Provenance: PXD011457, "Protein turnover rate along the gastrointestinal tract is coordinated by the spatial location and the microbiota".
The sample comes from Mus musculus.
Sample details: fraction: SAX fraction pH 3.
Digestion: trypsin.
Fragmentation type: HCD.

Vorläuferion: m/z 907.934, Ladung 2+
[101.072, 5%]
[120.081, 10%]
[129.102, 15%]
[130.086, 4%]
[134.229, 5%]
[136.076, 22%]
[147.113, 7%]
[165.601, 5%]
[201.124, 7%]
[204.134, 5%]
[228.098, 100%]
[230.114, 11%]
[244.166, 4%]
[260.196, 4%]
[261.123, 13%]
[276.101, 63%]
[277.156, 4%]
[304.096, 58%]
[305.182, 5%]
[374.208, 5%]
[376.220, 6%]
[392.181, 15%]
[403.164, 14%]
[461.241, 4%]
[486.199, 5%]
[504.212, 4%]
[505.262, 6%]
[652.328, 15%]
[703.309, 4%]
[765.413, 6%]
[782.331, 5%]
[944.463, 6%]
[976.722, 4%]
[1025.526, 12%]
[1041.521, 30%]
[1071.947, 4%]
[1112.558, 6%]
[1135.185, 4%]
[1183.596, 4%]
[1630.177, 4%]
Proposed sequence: (cam)-DMVTQASPYLFEATGK
Match probability: 70%
Assignments:
ion	m/z
y1	147.11
y2	204.13
y3	305.18
y4	376.22
y5	505.26
y6	652.33
y7	765.41
y9	1025.53
y10	1112.56
y11	1183.60
b2	304.10
b3	403.16
b4	504.21
b6	703.31
y1-H2O	129.10
y1-NH3	130.09
b4-H2O	486.20
a2	276.10
internal-VT	201.12
internal-TQ	230.11
internal-PY	261.12
internal-YL	277.16
internal-PYL	374.21
internal-SPYL	461.24
imm Q	101.07
imm F	120.08
imm Y	136.08